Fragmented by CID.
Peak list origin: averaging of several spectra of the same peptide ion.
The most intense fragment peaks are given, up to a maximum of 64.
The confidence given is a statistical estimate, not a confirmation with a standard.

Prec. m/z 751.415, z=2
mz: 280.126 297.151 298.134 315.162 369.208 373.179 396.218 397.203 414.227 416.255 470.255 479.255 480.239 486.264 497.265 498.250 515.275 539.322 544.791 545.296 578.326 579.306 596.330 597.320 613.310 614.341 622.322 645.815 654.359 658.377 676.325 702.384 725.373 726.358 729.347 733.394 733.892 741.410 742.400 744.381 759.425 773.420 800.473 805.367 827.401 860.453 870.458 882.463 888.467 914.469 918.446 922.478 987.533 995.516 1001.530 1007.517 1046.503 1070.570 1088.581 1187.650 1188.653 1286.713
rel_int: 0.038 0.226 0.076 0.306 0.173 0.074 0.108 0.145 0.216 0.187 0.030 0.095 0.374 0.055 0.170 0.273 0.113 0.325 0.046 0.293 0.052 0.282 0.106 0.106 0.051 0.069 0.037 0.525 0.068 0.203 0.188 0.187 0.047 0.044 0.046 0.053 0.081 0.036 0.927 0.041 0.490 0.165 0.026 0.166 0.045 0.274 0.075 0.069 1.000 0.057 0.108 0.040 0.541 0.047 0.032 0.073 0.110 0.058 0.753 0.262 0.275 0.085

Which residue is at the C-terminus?
Arginine (R).

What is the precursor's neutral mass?
1500.815 Da = 2 × (m/z − 1.00728).

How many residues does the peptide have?
It has 14 residues.

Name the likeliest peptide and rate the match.
QSVVTVETLEGALR
Est. probability: 0.99

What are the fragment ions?
888.467 = y8+; 742.400 = precursor-H2O++; 1088.581 = y10+; 987.533 = y9+; 759.425 = y7+; 315.162 = b3+; 545.296 = y5+; 1188.653 = y11+ iso1; 498.250 = b5-NH3+; 1187.650 = y11+; 297.151 = b3-H2O+; 414.227 = b4+; 658.377 = y6+; 416.255 = y4+; 497.265 = b5-H2O+; 397.203 = b4-NH3+; 515.275 = b5+; 396.218 = b4-H2O+; 596.330 = b6-H2O+; 597.320 = b6-NH3+; 1286.713 = y12+; 298.134 = b3-NH3+; 870.458 = y8-H2O+; 614.341 = b6+; 1070.570 = y10-H2O+; 725.373 = b7-H2O+; 544.791 = y10++; 827.401 = b8-NH3+; 726.358 = b7-NH3+; 741.410 = y7-H2O+

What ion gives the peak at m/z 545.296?
That's y5+ at m/z 545.296, in other words the last 5 residues (EGALR), charge 1+.